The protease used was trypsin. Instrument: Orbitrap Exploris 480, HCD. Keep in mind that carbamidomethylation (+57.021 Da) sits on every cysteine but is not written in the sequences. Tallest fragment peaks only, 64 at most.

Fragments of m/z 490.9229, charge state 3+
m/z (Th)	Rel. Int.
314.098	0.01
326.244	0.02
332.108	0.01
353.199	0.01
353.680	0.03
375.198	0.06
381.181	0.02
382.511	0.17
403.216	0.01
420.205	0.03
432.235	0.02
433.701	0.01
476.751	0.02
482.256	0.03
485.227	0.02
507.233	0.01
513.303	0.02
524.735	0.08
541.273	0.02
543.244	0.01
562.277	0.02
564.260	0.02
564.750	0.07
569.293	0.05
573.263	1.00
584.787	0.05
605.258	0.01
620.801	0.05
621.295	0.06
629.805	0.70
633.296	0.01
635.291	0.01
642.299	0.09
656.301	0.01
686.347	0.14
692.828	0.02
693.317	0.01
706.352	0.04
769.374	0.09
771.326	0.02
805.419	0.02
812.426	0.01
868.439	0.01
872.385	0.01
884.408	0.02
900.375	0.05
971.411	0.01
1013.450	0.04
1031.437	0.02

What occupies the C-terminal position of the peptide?
That is arginine (R).

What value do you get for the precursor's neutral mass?
Mass (neutral) 1469.747 Da, computed as (m/z − 1.00728) × 3.

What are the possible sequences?
- VILPGTERDDEAR | firm

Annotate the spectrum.
  326.244 b3
  375.198 y3
  381.181 y6^2+
  382.511 y10^3+
  420.205 y11^3+
  524.735 y9^2+
  541.273 int PGTER
  564.260 y10-18^2+
  564.750 y10-17^2+
  573.263 y10^2+
  605.258 y5
  620.801 y11-18^2+
  621.295 y11-17^2+
  629.805 y11^2+
  656.301 int PGTERD
  686.347 y12^2+
  872.385 y7-18
  1031.437 y9-17